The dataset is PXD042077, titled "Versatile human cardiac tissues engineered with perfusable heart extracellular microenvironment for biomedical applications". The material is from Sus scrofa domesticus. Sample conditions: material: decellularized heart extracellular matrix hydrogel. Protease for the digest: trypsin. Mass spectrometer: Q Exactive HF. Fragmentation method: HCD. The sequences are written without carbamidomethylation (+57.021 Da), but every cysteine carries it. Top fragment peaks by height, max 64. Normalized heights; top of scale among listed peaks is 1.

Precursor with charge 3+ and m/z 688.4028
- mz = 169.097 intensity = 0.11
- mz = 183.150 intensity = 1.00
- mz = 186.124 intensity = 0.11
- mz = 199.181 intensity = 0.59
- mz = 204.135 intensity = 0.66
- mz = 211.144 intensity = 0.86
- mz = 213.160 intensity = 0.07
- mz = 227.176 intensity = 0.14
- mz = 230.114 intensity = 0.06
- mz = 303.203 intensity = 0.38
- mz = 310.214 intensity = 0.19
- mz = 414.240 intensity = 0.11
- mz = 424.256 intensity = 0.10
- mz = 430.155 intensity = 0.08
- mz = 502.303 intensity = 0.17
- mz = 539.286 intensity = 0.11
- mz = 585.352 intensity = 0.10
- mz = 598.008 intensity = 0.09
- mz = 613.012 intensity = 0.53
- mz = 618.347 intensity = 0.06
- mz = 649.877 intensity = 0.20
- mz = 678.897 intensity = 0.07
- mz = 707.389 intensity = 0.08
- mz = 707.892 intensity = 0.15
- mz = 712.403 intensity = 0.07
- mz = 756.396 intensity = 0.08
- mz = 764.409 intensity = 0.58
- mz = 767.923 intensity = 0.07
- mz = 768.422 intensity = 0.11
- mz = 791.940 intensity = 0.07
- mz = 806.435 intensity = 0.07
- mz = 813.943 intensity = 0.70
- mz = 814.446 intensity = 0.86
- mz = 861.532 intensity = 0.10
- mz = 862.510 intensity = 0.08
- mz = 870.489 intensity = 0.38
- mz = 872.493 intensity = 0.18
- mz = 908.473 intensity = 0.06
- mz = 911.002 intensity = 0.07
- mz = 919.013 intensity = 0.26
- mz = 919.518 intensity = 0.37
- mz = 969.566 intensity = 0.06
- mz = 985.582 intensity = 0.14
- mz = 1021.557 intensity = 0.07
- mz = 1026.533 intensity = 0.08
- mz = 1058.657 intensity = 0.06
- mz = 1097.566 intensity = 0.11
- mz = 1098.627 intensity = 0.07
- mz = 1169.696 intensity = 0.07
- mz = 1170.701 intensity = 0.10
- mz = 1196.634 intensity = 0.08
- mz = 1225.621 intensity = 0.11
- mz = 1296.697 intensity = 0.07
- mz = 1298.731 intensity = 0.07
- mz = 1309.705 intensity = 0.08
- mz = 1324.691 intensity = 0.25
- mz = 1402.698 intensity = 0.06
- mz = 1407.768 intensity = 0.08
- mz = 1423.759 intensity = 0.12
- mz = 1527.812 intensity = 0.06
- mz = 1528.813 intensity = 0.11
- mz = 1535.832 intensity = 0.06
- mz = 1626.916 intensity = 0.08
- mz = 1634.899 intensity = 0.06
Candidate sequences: no confident match
Precursor neutral mass: 2062.187 Da